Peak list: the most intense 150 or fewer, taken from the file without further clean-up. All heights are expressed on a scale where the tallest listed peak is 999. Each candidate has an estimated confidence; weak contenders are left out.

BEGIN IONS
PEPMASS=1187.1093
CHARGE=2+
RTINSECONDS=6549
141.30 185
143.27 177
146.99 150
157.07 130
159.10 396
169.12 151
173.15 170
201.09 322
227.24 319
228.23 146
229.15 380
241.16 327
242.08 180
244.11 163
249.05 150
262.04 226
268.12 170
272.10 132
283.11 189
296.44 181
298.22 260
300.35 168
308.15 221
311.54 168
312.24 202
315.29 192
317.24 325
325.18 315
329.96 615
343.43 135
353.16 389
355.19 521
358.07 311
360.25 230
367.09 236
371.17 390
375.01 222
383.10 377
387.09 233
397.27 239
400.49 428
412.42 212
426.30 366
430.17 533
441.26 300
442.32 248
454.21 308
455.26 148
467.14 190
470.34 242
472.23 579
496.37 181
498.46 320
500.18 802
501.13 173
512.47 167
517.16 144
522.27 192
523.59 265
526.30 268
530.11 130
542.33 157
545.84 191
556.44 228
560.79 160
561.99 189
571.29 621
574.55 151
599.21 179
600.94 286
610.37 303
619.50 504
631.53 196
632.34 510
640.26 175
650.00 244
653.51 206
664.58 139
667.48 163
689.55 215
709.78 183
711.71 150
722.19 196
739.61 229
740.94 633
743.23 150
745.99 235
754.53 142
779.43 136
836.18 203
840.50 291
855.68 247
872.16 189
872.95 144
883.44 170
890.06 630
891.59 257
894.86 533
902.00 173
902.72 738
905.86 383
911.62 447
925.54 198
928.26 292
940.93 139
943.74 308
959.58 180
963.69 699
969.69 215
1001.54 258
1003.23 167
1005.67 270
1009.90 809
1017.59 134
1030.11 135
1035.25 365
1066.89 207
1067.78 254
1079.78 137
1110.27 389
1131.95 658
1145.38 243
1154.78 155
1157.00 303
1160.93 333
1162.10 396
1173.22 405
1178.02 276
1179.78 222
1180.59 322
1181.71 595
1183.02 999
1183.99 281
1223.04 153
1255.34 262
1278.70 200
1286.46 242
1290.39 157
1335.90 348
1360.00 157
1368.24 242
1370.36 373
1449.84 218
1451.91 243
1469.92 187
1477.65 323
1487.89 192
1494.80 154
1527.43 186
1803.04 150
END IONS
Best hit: AAVEEAPAWIGWEEAVAYLGLK (prob. 0.99)
Elemental formula: C112H165N25O32; Monoisotopic mass: 2372.2052 Da; Precursor error: -0.5 ppm; Intensity explained: 15%; Measured neutral mass: 2372.204 Da
Peak annotations: 146.99 (y1); 159.10 (W immonium); 242.08 (b3); 317.24 (y3); 353.16 (b4-H2O); 371.17 (b4); 430.17 (y4); 472.23 (a5); 500.18 (b5); 501.13 (b5+i); 571.29 (b6); 640.26 (a7); 902.00 (y16^2); 925.54 (b9); 963.69 (y9); 1178.02 (prec-H2O^2); 1278.70 (y11); 1803.04 (y16)

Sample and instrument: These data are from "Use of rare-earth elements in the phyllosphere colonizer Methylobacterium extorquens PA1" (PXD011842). Sample origin: Methylorubrum extorquens PA1. Sample conditions: strain: PA1; material: bacterial cells. The protease here was trypsin. The instrument was Orbitrap Fusion, and the fragmentation method was HCD. Fragment m/z values are accurate only to about 0.5.